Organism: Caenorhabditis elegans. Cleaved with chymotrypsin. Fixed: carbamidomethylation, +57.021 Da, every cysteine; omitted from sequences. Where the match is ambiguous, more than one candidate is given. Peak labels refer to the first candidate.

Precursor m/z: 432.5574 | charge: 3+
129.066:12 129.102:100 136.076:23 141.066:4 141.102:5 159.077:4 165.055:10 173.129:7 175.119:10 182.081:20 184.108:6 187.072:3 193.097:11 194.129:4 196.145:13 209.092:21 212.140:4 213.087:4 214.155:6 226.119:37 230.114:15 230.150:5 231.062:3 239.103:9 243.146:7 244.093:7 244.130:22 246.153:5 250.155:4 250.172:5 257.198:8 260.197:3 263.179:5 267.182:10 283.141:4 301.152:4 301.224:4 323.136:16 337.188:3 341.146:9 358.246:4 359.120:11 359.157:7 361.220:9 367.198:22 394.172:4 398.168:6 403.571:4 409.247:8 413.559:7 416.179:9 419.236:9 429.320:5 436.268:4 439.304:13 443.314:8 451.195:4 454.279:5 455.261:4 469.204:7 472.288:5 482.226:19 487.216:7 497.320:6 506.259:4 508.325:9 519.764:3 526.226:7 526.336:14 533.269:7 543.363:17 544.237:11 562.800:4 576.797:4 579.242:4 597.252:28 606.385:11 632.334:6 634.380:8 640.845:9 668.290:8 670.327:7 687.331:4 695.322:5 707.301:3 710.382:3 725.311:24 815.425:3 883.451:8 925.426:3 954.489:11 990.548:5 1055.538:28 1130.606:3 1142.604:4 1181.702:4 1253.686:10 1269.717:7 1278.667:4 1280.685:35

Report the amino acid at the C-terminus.
Y (tyrosine).

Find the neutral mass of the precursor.
The m/z less the proton mass (1.00728), all multiplied by 3, is 1294.650 Da.

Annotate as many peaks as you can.
182.08 y1
239.10 y2
367.20 y3
482.23 y4
597.25 y5
668.29 y6
725.31 y7
925.43 y9
243.15 b2
472.29 b4
579.24 y5-H2O
707.30 y7-H2O
226.12 b2-NH3
454.28 b4-H2O
455.26 b4-NH3
244.09 internal-GAD
301.15 internal-DKG
358.25 internal-KKT
359.12 internal-GADD
359.16 internal-DDK
416.18 internal-DDKG
136.08 imm Y

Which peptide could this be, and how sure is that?
#1 NKKTVGADDKGY [near certain]

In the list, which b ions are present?
b2 and b4.

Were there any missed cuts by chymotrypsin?
Count: 0.

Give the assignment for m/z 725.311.
At m/z 725.311 the ion is y7, which denotes the last 7 residues (GADDKGY), charge 1+.

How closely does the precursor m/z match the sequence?
The deviation from the calculated m/z of 432.5579 is -1.0 ppm.